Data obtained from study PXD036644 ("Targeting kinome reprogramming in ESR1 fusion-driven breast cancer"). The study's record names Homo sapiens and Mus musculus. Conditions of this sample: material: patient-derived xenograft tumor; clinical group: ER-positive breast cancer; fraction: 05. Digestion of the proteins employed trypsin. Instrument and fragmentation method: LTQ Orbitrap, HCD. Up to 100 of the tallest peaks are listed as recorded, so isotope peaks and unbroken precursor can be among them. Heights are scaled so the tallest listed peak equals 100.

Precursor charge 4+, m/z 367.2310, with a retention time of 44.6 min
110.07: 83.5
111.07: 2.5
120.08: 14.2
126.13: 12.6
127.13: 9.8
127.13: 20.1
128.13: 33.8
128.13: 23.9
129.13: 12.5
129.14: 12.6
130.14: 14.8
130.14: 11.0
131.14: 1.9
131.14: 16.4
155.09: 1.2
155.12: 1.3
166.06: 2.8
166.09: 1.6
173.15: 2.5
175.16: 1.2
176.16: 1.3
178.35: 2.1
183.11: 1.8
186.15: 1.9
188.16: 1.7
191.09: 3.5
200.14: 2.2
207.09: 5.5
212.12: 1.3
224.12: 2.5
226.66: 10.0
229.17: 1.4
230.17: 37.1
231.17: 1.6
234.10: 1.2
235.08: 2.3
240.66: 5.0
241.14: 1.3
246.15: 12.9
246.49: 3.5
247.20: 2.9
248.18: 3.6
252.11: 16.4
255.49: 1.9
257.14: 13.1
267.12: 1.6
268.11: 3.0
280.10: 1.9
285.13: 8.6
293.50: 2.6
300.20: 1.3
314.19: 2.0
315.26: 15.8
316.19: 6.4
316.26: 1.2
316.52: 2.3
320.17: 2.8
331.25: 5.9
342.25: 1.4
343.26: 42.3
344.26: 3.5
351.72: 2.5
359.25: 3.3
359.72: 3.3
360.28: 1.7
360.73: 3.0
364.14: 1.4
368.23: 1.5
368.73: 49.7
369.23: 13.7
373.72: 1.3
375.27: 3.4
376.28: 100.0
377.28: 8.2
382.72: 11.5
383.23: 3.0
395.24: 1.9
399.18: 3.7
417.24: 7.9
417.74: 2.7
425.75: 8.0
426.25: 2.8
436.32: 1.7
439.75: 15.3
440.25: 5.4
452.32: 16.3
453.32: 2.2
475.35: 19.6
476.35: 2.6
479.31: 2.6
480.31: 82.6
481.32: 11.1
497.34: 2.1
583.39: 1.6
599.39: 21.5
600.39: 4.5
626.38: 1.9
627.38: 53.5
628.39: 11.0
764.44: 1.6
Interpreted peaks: 376.28 = y1, 110.07 = imm(H), 480.31 = b2, 627.38 = b3, 343.26 = b1, 230.17 = cleaved tag, 128.13 = reporter, 128.13 = reporter, 599.39 = a3, 127.13 = reporter, 475.35 = y2, 252.11 = int(HN), 131.14 = reporter, 452.32 = a2, 315.26 = a1, 439.75 = b5²⁺, 130.14 = reporter, 120.08 = imm(F), 257.14 = int(HF-CO), 126.13 = reporter, 129.14 = reporter, 129.13 = reporter, 382.72 = b4²⁺, 481.32 = b2+i, 130.14 = reporter, 628.39 = b3+i, 127.13 = reporter, 285.13 = int(HF), 377.28 = y1+i, 440.25 = b5²⁺+i, 240.66 = b2²⁺, 600.39 = a3+i, 399.18 = int(FHN), 344.26 = b1+i, 359.25 = y1-NH3, 383.23 = b4²⁺+i, 293.50 = b5³⁺, 476.35 = y2+i, 224.12 = int(HN-CO), 111.07 = imm(H)+i, 453.32 = a2+i, 314.19 = b3²⁺, 131.14 = reporter, 255.49 = b4³⁺, 231.17 = cleaved tag+i, 764.44 = b4, 373.72 = b4-H2O²⁺, 316.26 = a1+i
Rank 1: (tmt)-LHFHNLVK(tmt) (prob. 99%)
Modifications: a TMT 6/10/11-plex tag on the N-terminus and a TMT 6/10/11-plex tag on K8 | Calculated mass: 1464.8971 Da | Precursor mass error: -1.5 ppm